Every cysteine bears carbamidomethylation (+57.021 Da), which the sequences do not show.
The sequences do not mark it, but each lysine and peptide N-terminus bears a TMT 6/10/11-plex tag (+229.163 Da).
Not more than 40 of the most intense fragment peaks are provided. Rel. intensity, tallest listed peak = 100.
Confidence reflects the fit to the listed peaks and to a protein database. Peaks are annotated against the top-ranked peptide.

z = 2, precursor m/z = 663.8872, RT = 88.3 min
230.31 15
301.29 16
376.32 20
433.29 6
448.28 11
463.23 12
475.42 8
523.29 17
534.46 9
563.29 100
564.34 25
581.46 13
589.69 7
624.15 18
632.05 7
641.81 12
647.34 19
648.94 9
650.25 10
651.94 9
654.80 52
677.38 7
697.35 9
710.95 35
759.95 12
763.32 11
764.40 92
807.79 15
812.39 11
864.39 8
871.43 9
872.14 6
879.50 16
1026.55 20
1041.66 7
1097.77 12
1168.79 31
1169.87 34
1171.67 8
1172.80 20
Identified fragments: 376.32 = y1; 463.23 = y2; 564.34 = y3; 677.38 = y4; 764.40 = y5; 879.50 = y6; 1026.55 = y7; 301.29 = b1; 448.28 = b2; 563.29 = b3; 650.25 = b4; 763.32 = b5; 864.39 = b6; 654.80 = parent-H2O++
Peptide: AFDSLTSK (very strong)
Modified residues: only the fixed ones
Elemental formula: C54[13C]8H101N11[15N]2O18
Error: +0.1 ppm
Intensity explained: 53%
Bond coverage: 7 of 7
Organism: Paratrimastix pyriformis
Observed mass: 1325.760 Da
Residues the ladder does not order: none

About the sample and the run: Organism of origin: Paratrimastix pyriformis. Experimental condition: material: cells; tmt channels: differential centrifugation subcellular fractions (LOPIT). Digest: trypsin. Spectra were acquired by CID fragmentation; the instrument was Orbitrap Fusion. Fragment masses are of low resolution, good to about 0.5 m/z.